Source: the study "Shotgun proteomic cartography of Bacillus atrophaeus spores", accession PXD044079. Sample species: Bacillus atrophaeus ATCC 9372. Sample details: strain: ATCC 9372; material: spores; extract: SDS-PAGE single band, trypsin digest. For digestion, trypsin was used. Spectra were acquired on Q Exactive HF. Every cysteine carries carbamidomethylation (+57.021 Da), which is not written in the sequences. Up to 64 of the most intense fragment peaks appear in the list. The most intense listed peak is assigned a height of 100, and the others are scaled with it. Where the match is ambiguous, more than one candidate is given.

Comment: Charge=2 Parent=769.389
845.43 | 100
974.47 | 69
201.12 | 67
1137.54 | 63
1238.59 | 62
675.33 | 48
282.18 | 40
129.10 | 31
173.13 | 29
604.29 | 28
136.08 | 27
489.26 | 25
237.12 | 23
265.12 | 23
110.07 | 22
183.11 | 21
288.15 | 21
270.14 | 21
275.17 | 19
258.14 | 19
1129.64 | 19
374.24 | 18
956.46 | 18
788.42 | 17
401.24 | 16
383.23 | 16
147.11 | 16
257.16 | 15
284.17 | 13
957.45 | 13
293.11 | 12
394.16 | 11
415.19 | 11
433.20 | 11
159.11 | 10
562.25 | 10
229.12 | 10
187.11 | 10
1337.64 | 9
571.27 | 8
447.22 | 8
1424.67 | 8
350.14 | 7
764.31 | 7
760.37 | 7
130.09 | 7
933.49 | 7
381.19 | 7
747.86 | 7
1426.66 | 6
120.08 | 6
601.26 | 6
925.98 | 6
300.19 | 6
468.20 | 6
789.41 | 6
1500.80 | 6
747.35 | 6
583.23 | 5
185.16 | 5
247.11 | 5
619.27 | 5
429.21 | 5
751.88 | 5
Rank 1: ISVTYEGLADDVQK 99%
Mods: none | Molecular formula: C67H108N16O25 | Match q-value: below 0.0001 | Protein: Pyruvate kinase (BATR1942_12375, A0ABM5M011) | Position in protein: 104-117 | Species: Bacillus atrophaeus | Stretches of unproven order: none
Ions assigned:
  129.10 y1-H2O+
  130.09 y1-NH3+
  136.08 imm. Y
  147.11 y1+
  159.11 internal SV-CO
  173.13 a2+
  183.11 b2-H2O+
  187.11 internal SV
  201.12 b2+
  237.12 internal TY-CO
  247.11 internal TY-H2O
  257.16 y2-H2O+
  258.14 y2-NH3+
  265.12 internal TY
  270.14 internal SVT-H2O
  275.17 y2+
  282.18 b3-H2O+
  288.15 internal SVT
  293.11 internal YE
  300.19 b3+
  350.14 internal YEG
  374.24 y3+
  383.23 b4-H2O+
  394.16 internal TYE
  401.24 b4+
  489.26 y4+
  604.29 y5+
  675.33 y6+
  788.42 y7+
  845.43 y8+
  956.46 y9-H2O+
  957.45 y9-NH3+
  974.47 y9+
  1137.54 y10+
  1238.59 y11+
  1337.64 y12+
  1424.67 y13+